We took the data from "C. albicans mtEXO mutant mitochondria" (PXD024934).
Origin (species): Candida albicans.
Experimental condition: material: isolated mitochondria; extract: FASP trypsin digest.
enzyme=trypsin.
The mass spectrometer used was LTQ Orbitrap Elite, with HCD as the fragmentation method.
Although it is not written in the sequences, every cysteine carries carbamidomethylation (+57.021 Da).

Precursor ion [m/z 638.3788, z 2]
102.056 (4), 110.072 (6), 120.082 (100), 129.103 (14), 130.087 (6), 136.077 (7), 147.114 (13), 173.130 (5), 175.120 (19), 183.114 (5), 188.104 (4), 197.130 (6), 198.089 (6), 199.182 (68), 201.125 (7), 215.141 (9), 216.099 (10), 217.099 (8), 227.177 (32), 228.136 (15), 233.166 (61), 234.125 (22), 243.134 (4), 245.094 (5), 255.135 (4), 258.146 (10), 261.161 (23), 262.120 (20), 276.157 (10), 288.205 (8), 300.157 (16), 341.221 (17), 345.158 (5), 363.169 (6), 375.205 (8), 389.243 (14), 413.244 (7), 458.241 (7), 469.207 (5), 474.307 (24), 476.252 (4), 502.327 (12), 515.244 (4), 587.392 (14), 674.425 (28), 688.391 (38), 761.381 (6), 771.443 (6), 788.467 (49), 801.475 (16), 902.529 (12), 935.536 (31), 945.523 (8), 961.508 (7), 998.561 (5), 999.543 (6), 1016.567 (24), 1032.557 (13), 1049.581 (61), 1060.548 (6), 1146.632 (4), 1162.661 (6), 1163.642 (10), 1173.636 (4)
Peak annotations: y1 +R at 175.120; y2 +I at 288.205; y4 +SV at 474.307; y5 +I at 587.392; y6 +S at 674.425; y7 +N at 788.467; y8 +F at 935.536; y9 +N at 1049.581; y10 +L at 1162.661; b2 +LL at 227.177; b3 +N at 341.221; y7-NH3 at 771.443; y9-NH3 at 1032.557; a2 at 199.182; internal SI-CO at 173.130; internal SI-H2O at 183.114; internal SI at 201.125; internal LN at 228.136; internal NF-CO at 234.125; internal NF at 262.120; imm(F) at 120.082
Match: LLNFNSISVIR
Assignment confidence: 99%
Other possibilities: none close
Backbone bonds with an ion: 9 of 10 | Taxon: Candida albicans | Residues the ladder does not order: S8-V9
Probable second peptide in the scan: IFNTIGEILEK, charge 2, m/z 638.86; its peaks: y1 at 147.114; b2 at 261.161; y2 at 276.157; b3 at 375.205; y3 at 389.243; b4 at 476.252; y4 at 502.327; y6 at 688.391; y7 at 801.475; y8 at 902.529; y9 at 1016.567; y10 at 1163.642